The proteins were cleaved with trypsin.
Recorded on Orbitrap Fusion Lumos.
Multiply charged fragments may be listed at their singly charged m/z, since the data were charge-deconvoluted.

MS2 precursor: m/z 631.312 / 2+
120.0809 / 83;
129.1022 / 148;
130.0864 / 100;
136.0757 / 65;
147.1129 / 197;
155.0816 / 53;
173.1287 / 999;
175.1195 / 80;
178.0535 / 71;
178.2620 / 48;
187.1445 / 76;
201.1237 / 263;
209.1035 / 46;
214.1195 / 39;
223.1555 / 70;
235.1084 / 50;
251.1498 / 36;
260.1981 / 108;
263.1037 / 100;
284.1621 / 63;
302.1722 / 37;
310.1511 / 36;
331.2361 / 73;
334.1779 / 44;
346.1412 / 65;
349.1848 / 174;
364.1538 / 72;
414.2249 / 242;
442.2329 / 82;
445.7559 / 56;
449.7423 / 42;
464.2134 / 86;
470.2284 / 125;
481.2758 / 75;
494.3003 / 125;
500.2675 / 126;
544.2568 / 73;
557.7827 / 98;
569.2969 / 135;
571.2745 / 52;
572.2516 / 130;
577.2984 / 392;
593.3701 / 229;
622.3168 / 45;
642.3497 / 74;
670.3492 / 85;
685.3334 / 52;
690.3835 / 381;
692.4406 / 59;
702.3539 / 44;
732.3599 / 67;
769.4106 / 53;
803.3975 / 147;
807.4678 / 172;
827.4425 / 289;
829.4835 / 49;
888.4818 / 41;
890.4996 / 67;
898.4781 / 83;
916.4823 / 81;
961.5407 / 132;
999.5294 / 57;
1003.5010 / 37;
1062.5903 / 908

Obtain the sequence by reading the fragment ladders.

The precursor is at m/z 631.312, its charge is 2+, and its neutral mass is 1260.609 Da.

Start at 19.018 (water plus a proton) and follow the y series from the C-terminus:
y1 175.1195: +156.1017 = R
y3 349.1848: +174.0653 = maybe S + S
y4 464.2134: +115.0286 = D
y5 577.2984: +113.0850 = L/I
y6 690.3835: +113.0851 = L/I
y7 827.4425: +137.0590 = H
y8 898.4781: +71.0356 = A
y9 999.5294: +101.0513 = T
Beyond the last y ion, up to the whole peptide (MH+): 262.09 = possibly D + F, or M + M (order not shown)

Reading from the N-terminal end, the b series starts at a proton (1.007):
b2 263.1037: +262.0964 = possibly D + F, or M + M (order not shown)
b3 364.1538: +101.0501 = T
b5 572.2516: +208.0978 = possibly A + H (order not shown)
b6 685.3334: +113.0818 = L/I

From these steps alone: [262.0964 Da]TAHLLD[174.0653 Da]R. L = Leu or Ile.

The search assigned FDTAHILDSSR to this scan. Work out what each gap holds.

262.0964 = FD (calculated 262.095)
174.0653 = SS (calculated 174.064)
The peptide's calculated mass is 1260.610 Da.

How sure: almost certain
Annotation: 120.08 immonium F | 175.12 y1 | 235.11 a2 | 263.10 b2 | 310.15 int(TAH) | 346.14 b3-H2O | 349.18 y3 | 364.15 b3 | 414.22 y7++ | 449.74 y8++ | 464.21 y4 | 500.27 y9++ | 544.26 b10++ | 557.78 y10++ | 572.25 b5 | 577.30 y5 | 622.32 precursor-H2O++ | 685.33 b6 | 690.38 y6 | 827.44 y7 | 898.48 y8 | 999.53 y9